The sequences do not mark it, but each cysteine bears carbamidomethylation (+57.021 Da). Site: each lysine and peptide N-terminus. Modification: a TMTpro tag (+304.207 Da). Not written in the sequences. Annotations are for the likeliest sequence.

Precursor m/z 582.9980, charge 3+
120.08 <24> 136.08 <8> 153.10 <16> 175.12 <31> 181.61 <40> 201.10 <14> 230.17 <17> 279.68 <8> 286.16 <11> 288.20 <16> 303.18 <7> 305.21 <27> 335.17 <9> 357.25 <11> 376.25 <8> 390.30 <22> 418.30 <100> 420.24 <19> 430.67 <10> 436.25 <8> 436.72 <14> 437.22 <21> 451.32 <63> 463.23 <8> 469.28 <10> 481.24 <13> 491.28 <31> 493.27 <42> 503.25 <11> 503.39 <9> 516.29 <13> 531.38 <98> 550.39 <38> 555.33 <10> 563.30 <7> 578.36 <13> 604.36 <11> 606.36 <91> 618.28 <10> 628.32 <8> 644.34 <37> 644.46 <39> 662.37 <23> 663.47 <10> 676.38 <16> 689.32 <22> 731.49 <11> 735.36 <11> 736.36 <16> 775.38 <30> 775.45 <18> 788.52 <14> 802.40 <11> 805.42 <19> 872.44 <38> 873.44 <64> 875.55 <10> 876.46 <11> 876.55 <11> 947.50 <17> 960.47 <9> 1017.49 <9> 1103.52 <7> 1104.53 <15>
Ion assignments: 175.12 is y1+ | 288.20 is y2+ | 305.21 is tag ion | 390.30 is a1+ | 418.30 is b1+ | 436.72 is y7++ | 503.39 is a2+ | 516.29 is y4+ | 531.38 is b2+ | 644.34 is y5+ | 644.46 is b3+ | 731.49 is b4+ | 775.38 is y6+ | 788.52 is b5+ | 872.44 is y7+ | 875.55 is b6+ | 1103.52 is y10+
Possible sequences:
1. IILSGSPMQNNLR [99%]
Mods: only the fixed ones
Chemical formula: C69[13C]7H132N20[15N]2O22S
Share of listed intensity explained: 37%
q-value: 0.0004
Protein: DNA excision repair protein ERCC-6 (ERCC6, Q03468)
Organism: Homo sapiens

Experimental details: Source organism: Homo sapiens. Sample details: material: Merkel cell carcinoma cells. Digestion was done with trypsin. Acquisition details: instrument Orbitrap Eclipse, fragmentation HCD.